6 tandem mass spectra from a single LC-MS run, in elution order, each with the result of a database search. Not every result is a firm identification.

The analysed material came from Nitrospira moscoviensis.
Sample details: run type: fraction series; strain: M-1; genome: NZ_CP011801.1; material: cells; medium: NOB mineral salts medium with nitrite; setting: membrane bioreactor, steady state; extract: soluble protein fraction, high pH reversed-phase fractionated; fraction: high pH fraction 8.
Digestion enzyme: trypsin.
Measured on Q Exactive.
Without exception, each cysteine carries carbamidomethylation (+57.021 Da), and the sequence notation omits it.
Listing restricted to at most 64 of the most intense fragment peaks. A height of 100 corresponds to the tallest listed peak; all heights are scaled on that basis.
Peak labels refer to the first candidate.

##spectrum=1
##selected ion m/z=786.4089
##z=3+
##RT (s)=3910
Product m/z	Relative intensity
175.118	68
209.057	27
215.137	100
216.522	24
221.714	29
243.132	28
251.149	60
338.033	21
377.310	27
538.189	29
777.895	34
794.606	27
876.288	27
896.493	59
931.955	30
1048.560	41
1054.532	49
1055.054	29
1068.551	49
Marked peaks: no assignments
Possible peptides: not identified

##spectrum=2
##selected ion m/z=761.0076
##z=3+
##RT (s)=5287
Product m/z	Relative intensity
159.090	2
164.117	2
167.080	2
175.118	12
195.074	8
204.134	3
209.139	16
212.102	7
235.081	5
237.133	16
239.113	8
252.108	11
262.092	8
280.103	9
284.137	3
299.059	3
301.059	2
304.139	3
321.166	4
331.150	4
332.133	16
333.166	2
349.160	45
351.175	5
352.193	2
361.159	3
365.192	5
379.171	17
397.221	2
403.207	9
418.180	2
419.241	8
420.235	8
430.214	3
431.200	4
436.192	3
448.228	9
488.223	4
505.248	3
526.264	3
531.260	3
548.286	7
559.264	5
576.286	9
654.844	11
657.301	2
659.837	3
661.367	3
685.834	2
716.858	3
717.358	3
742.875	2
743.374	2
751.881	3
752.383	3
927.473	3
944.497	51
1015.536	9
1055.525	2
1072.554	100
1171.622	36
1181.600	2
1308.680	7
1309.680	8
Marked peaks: no assignments
Possible peptides: not identified

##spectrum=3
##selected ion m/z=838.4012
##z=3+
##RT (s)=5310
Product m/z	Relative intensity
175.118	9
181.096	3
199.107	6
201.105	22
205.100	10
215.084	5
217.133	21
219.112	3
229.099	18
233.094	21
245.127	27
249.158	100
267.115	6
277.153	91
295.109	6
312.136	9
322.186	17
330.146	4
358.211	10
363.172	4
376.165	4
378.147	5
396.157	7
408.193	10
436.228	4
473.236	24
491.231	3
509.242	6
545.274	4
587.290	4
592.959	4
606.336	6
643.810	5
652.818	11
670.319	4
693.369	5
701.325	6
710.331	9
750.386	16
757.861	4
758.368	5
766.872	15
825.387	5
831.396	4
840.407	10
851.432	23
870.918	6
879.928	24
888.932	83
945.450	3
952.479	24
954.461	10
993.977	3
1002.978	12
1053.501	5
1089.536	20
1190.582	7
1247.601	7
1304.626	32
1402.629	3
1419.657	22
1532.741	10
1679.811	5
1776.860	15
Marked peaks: no assignments
Possible peptides: no peptide assigned

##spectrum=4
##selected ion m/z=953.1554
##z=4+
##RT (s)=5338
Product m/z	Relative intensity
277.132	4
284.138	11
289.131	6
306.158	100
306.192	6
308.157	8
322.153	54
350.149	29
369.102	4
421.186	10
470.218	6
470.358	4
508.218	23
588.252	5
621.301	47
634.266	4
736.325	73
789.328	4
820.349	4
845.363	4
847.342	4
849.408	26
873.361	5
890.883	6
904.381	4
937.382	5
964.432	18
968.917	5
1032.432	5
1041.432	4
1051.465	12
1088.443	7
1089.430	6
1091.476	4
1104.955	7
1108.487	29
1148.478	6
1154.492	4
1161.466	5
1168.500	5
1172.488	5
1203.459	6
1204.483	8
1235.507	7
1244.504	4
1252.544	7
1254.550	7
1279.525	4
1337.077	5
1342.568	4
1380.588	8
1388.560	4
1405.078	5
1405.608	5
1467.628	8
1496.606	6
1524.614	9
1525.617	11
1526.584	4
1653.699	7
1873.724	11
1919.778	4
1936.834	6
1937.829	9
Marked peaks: no assignments
Possible peptides: none found

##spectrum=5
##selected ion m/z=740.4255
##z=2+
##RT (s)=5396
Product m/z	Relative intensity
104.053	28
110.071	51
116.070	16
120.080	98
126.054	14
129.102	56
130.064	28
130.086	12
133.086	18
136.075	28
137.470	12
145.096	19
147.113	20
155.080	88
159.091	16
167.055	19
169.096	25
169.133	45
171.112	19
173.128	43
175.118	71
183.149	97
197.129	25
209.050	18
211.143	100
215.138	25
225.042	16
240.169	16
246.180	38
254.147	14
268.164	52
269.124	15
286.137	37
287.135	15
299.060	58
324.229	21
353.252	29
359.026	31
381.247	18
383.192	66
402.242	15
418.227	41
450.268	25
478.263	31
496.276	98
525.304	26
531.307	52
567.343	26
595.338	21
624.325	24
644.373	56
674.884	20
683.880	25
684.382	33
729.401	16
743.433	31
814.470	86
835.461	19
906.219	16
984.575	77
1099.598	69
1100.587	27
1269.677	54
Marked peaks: no assignments
Possible peptides: not identified

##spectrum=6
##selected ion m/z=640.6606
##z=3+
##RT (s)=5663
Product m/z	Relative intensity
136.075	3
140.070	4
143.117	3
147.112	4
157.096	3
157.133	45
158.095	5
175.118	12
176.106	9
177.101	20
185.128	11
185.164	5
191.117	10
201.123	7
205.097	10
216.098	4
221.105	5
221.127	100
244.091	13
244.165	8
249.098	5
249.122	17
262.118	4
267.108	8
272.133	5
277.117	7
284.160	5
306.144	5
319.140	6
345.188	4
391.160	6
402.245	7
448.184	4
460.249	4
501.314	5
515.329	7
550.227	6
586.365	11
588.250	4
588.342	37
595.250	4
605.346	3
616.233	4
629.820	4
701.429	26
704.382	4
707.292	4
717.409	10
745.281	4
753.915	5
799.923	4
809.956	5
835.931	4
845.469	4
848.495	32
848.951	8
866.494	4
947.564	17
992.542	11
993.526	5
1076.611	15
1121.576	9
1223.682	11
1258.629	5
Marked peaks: no assignments
Possible peptides: none found
Seems to contain ions of: TFGFNEFEVFLSTRPK, charge 3, m/z 640.33; its peaks: 147.11 [y1]; 244.17 [y2]; 249.12 [b2]; 306.14 [b3]; 501.31 [y4]; 588.34 [y5]; 701.43 [y6]; 848.50 [y7]; 947.56 [y8]; 1076.61 [y9]; 1223.68 [y10]